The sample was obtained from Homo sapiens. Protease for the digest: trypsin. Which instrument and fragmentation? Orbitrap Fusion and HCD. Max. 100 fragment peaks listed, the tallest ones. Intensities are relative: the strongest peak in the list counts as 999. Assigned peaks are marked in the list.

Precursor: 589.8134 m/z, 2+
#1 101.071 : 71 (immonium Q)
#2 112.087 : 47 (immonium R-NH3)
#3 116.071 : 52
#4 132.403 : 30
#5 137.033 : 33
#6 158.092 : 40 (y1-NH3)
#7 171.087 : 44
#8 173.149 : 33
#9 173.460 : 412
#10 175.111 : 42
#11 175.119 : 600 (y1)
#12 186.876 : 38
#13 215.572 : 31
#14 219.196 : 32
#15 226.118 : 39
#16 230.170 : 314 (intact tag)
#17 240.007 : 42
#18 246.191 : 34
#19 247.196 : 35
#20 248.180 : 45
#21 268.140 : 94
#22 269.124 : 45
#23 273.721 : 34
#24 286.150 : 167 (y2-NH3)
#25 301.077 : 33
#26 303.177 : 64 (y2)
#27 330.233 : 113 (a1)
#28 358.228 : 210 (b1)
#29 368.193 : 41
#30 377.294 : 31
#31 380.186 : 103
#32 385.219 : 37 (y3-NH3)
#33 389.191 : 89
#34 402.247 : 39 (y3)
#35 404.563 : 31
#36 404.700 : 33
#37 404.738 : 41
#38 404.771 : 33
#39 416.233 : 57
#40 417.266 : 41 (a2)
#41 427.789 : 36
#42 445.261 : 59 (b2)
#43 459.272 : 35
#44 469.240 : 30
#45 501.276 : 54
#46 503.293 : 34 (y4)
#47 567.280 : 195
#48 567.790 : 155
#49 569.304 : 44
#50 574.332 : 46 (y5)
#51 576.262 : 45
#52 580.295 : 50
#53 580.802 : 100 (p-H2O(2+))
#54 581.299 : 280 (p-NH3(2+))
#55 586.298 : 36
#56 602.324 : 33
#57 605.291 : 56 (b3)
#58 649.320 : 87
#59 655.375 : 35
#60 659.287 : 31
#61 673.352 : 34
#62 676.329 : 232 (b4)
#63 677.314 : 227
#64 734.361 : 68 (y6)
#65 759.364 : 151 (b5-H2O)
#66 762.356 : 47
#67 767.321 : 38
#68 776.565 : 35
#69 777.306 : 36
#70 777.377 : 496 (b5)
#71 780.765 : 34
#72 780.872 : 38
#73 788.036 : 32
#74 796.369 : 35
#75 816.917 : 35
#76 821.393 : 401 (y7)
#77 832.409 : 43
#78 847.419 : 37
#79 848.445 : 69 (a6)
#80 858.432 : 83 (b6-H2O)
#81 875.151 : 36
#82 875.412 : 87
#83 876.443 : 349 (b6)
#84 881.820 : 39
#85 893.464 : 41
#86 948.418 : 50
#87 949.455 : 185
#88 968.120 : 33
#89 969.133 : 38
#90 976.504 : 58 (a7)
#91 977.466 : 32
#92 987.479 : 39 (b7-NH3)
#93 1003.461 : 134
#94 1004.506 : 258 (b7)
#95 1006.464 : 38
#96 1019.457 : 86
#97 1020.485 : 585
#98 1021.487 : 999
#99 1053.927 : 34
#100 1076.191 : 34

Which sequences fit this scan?
(tmt)-QSC(cam)ATVQR
Confidence: 0.99
Probably co-isolated: (tmt)-GEC(cam)TPTQR, charge 2, m/z 589.30; its peaks: 416.233 (b2); 501.276 (y4); 576.262 (b3); 602.324 (y5); 677.314 (b4); 762.356 (y6); 875.412 (b6)